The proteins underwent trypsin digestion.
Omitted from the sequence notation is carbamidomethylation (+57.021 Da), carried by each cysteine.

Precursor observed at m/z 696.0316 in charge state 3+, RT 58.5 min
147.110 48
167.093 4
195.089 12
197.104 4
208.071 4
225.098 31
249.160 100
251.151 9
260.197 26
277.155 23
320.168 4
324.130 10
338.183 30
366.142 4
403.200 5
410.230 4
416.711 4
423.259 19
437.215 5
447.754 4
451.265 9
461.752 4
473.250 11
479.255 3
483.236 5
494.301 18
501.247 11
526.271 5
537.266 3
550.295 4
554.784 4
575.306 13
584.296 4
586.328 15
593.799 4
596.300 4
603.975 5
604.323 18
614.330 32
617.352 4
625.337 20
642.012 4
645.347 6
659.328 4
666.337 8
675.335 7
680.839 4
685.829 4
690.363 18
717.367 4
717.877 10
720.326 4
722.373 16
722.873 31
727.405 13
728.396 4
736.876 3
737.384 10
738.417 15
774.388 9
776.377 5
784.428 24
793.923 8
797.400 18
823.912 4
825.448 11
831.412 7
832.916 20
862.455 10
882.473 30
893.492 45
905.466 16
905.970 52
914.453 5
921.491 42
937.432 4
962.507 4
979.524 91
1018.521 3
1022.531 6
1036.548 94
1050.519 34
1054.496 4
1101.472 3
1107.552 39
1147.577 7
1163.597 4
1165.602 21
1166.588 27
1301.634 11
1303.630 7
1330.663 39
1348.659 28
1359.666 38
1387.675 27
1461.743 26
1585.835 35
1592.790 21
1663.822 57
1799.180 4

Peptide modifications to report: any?
None to report.

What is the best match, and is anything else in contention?
YLSHLIGHEGPGSIMAYIK [0.99]

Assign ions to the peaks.
internal GH-CO = 167.093, internal GH = 195.089, internal SH-CO = 197.104, internal SH = 225.098, a2 = 249.160, internal HL = 251.151, y2 = 260.197, b2 = 277.155, internal LSH-H2O = 320.168, internal GHE = 324.130, internal LSH = 338.183, internal SIMA = 403.200, y3 = 423.259, internal IGHE = 437.215, internal LSHL = 451.265, a4 = 473.250, b4-H2O = 483.236, y4 = 494.301, b4 = 501.247, b11-H2O 2+ = 593.799, b5 = 614.330, y5 = 625.337, precursor-NH3 3+ = 690.363, b14-H2O 2+ = 722.373, b6 = 727.405, y14 2+ = 736.876, y6 = 738.417, b7 = 784.428, y7 = 825.448, y8 = 882.473, a8 = 893.492, y17 2+ = 905.466, b8 = 921.491, y9-NH3 = 962.507, y9 = 979.524, y10-H2O = 1018.521, y10 = 1036.548, b9 = 1050.519, b10 = 1107.552, y11-H2O = 1147.577, y11 = 1165.602, b13-H2O = 1330.663, b13 = 1348.659, y13 = 1359.666, b14 = 1461.743, y15 = 1585.835, b15 = 1592.790, b16 = 1663.822